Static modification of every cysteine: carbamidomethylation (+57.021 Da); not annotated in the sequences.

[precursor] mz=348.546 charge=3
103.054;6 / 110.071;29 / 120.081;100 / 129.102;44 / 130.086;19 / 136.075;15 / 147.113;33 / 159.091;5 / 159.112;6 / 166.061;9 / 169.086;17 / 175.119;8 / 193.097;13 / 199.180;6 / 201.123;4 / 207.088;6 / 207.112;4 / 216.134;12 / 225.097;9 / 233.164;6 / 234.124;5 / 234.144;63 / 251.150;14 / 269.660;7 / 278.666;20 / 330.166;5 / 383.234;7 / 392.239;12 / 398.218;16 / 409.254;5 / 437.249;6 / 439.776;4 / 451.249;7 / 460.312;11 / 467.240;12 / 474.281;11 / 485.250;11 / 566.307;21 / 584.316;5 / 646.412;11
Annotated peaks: y1 = 147.11 | y2 = 234.14 | y4 = 460.31 | y6 = 646.41 | y7(2+) = 392.24 | b3 = 398.22 | b4 = 485.25 | b5 = 584.32 | y1-H2O = 129.10 | y1-NH3 = 130.09 | y2-H2O = 216.13 | y7-H2O(2+) = 383.23 | y8-H2O(2+) = 439.78 | b4-H2O = 467.24 | b4-H2O(2+) = 234.12 | b5-H2O = 566.31 | a2 = 233.16 | int IS = 201.12 | int HS-H2O = 207.09 | int HS = 225.10 | int IH = 251.15 | int IHSV = 437.25 | imm. H = 110.07 | imm. F = 120.08
Shortlist:
#1 FIHSVIISK (near certain)
Cleavages seen: 6 of 8
Source protein: Uncharacterized protein C19orf18 (C19orf18, Q8NEA5)
Protein's organism: Homo sapiens

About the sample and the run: The biological material was derived from Homo sapiens. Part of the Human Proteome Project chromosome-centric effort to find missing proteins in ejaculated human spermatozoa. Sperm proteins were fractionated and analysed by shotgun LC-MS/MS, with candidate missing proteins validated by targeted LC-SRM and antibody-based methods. Cleavage enzyme: trypsin. Precursors were fragmented using HCD.